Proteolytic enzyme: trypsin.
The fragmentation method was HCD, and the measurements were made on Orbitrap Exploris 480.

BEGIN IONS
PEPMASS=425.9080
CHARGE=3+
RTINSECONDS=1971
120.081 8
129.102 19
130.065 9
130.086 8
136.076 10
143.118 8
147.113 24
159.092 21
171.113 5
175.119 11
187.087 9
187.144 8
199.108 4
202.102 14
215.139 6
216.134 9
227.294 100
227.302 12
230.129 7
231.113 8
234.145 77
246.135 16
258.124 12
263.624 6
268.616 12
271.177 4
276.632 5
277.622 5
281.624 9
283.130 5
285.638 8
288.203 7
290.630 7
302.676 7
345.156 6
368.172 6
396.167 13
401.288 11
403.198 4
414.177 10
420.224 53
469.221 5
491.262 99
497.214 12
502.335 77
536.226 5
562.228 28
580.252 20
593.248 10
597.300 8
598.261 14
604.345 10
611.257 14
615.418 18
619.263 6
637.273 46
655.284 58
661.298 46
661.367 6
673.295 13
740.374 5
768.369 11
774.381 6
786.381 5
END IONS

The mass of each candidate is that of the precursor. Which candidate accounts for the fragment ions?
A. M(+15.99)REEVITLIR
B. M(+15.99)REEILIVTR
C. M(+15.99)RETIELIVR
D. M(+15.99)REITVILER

A fits best. Counting the matched b and y ions gives 8 for A, 2 for B, 1 for C and 1 for D.

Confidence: very strong
Peak annotations: y1 = 175.119, y2 = 288.203, y3 = 401.288, y4 = 502.335, y5 = 615.418, b4 = 562.228, b5 = 661.298, b6 = 774.381, y2-NH3 = 271.177, b5-CH4SO = 597.300
Probable co-eluting peptide: EFHTTGLAWSK, 3+, precursor 426.22. Ions: y1 = 147.113, y2 = 234.145, b3 = 414.177, y3 = 420.224, y4 = 491.262, y5 = 604.345, y6 = 661.367, b6 = 673.295, b7 = 786.381